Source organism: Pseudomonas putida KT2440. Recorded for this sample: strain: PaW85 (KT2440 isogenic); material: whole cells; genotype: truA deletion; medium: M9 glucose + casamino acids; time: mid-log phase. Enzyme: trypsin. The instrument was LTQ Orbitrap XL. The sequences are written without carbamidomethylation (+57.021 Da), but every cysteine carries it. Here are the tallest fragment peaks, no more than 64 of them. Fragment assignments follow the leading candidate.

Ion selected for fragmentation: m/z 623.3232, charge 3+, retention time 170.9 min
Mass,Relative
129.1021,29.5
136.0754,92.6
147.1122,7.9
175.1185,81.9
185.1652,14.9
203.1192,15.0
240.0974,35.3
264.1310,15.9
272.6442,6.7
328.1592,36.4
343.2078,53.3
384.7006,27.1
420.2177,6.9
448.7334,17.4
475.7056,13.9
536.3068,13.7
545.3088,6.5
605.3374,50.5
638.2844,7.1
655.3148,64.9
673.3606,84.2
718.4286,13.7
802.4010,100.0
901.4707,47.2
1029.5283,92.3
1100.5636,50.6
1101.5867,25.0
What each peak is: 175.1185: y1 +R, 545.3088: y4 +EIQ, 673.3606: y5 +Q, 802.4010: y6 +E, 901.4707: y7 +V, 1029.5283: y9 +GA, 1100.5636: y10 +A, 328.1592: b3 +QQA, 655.3148: b6 +AQQ, 240.0974: b2-17, 638.2844: b6-17
Possible peptides:
1) QQAAQQLAGAVEQEIQR, 0.99
Modifications: none | Precursor error: -3.8 ppm | Share of listed intensity explained: 60% | Bond coverage: 9 of 16 | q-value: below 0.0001 | Source protein: DNA repair protein RecN (recN, Q88DU0) | Neutral mass: 1866.948 Da | Residues the ladder does not order: Q1-A3, A4-Q6, G9-A10, E14-Q16